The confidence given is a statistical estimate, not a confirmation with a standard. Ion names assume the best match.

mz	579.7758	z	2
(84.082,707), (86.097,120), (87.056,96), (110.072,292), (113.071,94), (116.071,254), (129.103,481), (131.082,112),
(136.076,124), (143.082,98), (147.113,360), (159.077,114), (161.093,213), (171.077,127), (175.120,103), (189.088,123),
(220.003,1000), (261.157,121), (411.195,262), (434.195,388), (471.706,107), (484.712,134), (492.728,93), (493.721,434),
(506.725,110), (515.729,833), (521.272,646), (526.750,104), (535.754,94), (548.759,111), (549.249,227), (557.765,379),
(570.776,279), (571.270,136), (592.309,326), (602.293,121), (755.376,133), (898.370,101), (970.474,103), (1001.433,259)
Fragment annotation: 84.082 (K-17 immonium), 521.272 (y_4), 129.103 (y_1-18), 147.113 (y_1), 592.309 (y_5), 570.776 (parent-18^2+), 161.093 (a_2), 571.270 (parent-17^2+), 755.376 (y_6), 171.077 (b_2-18), 136.076 (Y immonium), 189.088 (b_2), 261.157 (y_2), 970.474 (y_8), 87.056 (N immonium)
Proposed sequence: STNTYAPYNK [0.99]
PTMs: none
Formula: C51H75N13O18
Precursor mass error: +1.5 ppm
Bonds covered: 6 of 9
Protein's organism: Drosophila melanogaster
Precursor neutral mass: 1157.537 Da
Residues whose order the peaks leave open: S1-T2, N3-T4, P7-Y8

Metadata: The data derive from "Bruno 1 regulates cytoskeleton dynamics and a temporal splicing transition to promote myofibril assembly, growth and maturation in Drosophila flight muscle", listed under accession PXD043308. Sample organism: Drosophila melanogaster. Experimental condition: material: flight muscle. The peptides come from proteins digested with trypsin. Acquisition details: instrument Q Exactive HF, fragmentation HCD.